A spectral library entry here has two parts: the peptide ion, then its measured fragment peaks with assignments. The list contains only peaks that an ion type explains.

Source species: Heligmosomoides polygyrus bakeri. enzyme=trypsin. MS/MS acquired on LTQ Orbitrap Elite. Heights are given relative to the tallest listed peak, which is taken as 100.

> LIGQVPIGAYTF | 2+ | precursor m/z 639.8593
120.080: 31 "Imm-F"
136.075: 64 "Imm-Y"
166.086: 63 "y1"
186.087: 19 "int GQ"
199.180: 60 "a2"
211.144: 7 "int PI"
227.175: 33 "b2"
237.124: 14 "int YT-CO"
247.109: 4 "int YT-H2O"
249.126: 12 "y2-H2O"
265.117: 24 "int YT"
267.134: 100 "y2"
299.172: 20 "int IGQ"
339.202: 32 "int PIGA"
367.234: 4 "int VPIG"
393.178: 13 "int GAYT"
398.240: 28 "int IGQV"
405.212: 4 "int IGAY"
430.198: 8 "y3"
438.273: 4 "int QVPI"
494.296: 8 "b5-NH3"
502.267: 27 "int PIGAY"
511.324: 35 "b5"
540.249: 12 "y5-H2O"
603.315: 19 "int PIGAYT"
608.378: 5 "b6"
721.462: 7 "b7"
768.394: 47 "y7"
778.484: 12 "b8"
849.525: 42 "b9"
867.461: 5 "y8"
1012.585: 15 "b10"
1034.534: 5 "y10-H2O"
1113.630: 3 "b11"
Confidence: 99%

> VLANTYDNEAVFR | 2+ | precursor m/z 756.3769
136.075: 3 "Imm-Y"
158.090: 2 "y1-NH3"
175.119: 10 "y1"
188.103: 4 "int NT-CO"
198.087: 2 "int NT-H2O"
213.159: 100 "b2"
216.099: 9 "int NT"
284.196: 24 "b3"
287.133: 12 "int ANT"
299.171: 6 "int LAN"
322.187: 24 "y2"
370.246: 2 "a4"
398.240: 8 "b4"
400.216: 3 "int LANT"
421.255: 11 "y3"
471.294: 2 "a5"
481.275: 5 "b5-H2O"
492.294: 16 "y4"
499.288: 6 "b5"
507.238: 2 "y8(2+)"
548.758: 8 "y9-H2O(2+)"
557.763: 4 "y9(2+)"
605.777: 18 "y10-H2O(2+)"
614.784: 3 "y10(2+)"
621.337: 8 "y5"
641.294: 22 "y11-H2O(2+)"
698.333: 11 "y12-NH3(2+)"
706.845: 3 "y12(2+)"
735.379: 25 "y6"
747.371: 10 "precursor-H2O(2+)"
850.406: 56 "y7"
996.448: 2 "y8-NH3"
1013.469: 72 "y8"
1096.507: 5 "y9-H2O"
1114.516: 47 "y9"
1211.536: 13 "y10-NH3"
1228.560: 48 "y10"
1282.574: 20 "y11-NH3"
1299.596: 77 "y11"
1412.683: 4 "y12"
Confidence: 99%

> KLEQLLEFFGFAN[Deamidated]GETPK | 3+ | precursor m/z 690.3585
102.054: 3 "Imm-E"
120.080: 100 "Imm-F"
129.101: 3 "y1-H2O"
177.102: 8 "int FG-CO"
191.117: 3 "int FA-CO"
205.099: 6 "int FG"
219.112: 3 "int FA"
244.165: 17 "y2"
345.215: 7 "y3"
363.230: 3 "b6(2+)"
531.277: 9 "y5"
612.373: 13 "b5"
628.289: 4 "y6-H2O"
646.304: 43 "y6"
717.342: 49 "y7"
725.456: 10 "b6"
854.499: 39 "b7"
864.408: 15 "y8"
921.432: 53 "y9"
983.555: 5 "b8-H2O"
1001.565: 39 "b8"
1068.497: 13 "y10"
1205.655: 25 "b10"
Confidence: 99%